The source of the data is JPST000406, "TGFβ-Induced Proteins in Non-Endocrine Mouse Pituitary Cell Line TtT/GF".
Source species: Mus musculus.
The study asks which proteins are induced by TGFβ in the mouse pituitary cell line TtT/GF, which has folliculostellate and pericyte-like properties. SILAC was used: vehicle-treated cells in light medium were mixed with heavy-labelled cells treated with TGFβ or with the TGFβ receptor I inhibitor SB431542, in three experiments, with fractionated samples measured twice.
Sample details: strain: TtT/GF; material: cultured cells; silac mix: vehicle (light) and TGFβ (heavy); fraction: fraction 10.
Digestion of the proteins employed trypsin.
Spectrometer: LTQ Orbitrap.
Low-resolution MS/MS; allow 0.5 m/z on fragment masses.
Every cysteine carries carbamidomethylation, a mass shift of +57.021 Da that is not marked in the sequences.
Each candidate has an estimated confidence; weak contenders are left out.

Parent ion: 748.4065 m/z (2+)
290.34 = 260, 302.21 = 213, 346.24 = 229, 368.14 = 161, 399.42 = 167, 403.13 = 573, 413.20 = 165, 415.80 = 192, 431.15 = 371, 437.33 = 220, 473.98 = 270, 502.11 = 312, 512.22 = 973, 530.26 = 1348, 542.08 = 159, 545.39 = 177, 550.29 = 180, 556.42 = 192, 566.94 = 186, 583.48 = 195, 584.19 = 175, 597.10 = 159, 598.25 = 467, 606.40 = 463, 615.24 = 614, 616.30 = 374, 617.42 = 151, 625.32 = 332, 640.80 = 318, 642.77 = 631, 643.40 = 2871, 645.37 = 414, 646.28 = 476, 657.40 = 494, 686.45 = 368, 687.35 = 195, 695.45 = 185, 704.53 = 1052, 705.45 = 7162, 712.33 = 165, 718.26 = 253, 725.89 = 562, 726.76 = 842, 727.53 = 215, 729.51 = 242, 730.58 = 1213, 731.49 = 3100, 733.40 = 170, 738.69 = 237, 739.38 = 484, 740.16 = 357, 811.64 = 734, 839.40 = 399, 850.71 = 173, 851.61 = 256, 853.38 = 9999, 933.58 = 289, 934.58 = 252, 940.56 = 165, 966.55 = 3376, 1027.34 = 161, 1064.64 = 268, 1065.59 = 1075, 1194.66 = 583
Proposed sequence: MGLEVIPVTSTTNK[Label:13C(6)]
ID confidence: secure, 99%
Modifications: a heavy SILAC label on K14
Elemental formula: C58[13C]6H112N16O22S
Calculated mass: 1494.8059 Da
Mass error: -5.0 ppm
Share of listed intensity explained: 46%
Organism: Mus musculus
Precursor neutral mass: 1494.798 Da
Order taken from the database: M1-L3, P7-V8, T9-K14
Assignments:
b3	302.21
a4	403.13
b4-H2O	413.20
b4	431.15
b5-H2O	512.22
b5	530.26
b6-H2O	625.32
b6	643.40
y6	657.40
b8	839.40
y8	853.38
y9	966.55
y10	1065.59
y11	1194.66